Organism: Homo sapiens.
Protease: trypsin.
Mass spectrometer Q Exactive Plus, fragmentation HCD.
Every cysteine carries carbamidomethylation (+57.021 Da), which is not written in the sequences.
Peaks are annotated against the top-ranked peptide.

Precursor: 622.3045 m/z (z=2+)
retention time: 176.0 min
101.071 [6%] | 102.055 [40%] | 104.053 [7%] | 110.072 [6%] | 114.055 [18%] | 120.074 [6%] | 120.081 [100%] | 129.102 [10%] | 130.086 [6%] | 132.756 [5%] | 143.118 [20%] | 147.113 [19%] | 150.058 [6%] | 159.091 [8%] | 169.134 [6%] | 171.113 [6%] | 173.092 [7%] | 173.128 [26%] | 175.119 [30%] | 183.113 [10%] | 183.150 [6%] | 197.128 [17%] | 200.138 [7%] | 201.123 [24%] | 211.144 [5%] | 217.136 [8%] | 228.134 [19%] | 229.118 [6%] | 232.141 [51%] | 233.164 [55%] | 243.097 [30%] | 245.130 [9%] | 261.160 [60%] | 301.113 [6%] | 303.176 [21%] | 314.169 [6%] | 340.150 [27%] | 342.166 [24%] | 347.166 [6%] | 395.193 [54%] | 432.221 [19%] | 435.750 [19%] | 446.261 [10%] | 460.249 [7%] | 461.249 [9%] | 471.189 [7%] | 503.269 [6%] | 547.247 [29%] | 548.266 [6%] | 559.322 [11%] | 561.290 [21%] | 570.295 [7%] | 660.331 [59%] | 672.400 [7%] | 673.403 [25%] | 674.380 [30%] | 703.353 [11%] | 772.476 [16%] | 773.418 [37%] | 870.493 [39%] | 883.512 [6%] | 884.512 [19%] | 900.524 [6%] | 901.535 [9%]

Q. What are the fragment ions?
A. immonium Q 101.071, immonium E 102.055, immonium M 104.053, y1 175.119, a2 197.128, y2 303.176, b3 340.150, y3 432.221, b4 471.189, y4 547.247, y5 660.331, y6 773.418

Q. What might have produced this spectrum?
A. [Gln->pyro-Glu]-QLDMILDEQR, 99%